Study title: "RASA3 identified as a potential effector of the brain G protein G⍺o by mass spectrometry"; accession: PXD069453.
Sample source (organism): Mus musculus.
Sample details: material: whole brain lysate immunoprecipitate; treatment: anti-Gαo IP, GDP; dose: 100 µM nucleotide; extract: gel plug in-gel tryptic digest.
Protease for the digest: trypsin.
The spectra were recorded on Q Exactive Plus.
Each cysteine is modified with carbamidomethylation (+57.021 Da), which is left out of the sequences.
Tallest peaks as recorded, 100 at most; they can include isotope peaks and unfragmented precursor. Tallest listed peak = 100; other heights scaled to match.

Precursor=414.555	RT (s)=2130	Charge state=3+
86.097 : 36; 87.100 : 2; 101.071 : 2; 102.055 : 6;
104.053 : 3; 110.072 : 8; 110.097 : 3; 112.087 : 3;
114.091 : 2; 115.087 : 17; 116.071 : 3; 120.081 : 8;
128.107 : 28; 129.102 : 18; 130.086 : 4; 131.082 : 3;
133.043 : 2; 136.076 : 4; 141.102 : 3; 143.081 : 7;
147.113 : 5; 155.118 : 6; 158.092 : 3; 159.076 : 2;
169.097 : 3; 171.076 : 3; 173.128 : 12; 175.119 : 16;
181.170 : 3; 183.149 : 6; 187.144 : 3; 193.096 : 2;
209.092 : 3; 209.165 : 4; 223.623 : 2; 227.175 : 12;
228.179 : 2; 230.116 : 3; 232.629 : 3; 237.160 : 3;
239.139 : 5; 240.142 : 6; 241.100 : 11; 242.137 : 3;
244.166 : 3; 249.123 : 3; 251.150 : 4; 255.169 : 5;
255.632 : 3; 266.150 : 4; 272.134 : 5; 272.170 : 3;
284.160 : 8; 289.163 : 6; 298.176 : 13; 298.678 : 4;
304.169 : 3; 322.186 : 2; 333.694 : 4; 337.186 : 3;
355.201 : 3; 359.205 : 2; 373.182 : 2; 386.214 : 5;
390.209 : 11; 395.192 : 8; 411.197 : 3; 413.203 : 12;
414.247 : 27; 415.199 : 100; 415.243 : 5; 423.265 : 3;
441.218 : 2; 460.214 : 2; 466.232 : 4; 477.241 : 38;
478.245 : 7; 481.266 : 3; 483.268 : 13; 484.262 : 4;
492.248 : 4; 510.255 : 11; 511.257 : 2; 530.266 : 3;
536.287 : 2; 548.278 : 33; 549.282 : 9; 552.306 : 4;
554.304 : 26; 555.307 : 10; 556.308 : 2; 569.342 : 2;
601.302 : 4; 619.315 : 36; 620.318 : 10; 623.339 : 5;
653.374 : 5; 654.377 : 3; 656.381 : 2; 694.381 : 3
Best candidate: (+26.02)-EKEPIAASTNR (very likely, 85%)
Mods: an acetaldehyde adduct on the N-terminus
Share of listed intensity explained: 40%
Bond coverage: 8 of 10
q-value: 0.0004
Source protein: Spectrin alpha chain, non-erythrocytic 1 (Sptan1, P16546)
Position in protein: 802-812
Protein's organism: Mus musculus
Measured neutral mass: 1240.643 Da
Assigned peaks: immonium L/I at 86.097; immonium L/I isotope at 87.100; immonium E at 102.055; immonium R-NH3 at 112.087; AA-CO internal at 115.087; AS-CO internal at 131.082; AA internal at 143.081; y1-NH3 at 158.092; AS internal at 159.076; y1 at 175.119; AAS internal at 230.116; b4++ at 255.632; b2-H2O at 266.150; y2-NH3 at 272.134; b2 at 284.160; y2 at 289.163; y3-NH3 at 373.182; y3 at 390.209; b3-H2O at 395.192; y4-NH3 at 460.214; y4 at 477.241; y4 isotope at 478.245; b4-H2O at 492.248; b4 at 510.255; b4 isotope at 511.257; y5-H2O at 530.266; y5 at 548.278; y5 isotope at 549.282; y6-H2O at 601.302; y6 at 619.315; y6 isotope at 620.318; b5 at 623.339; b6 at 694.381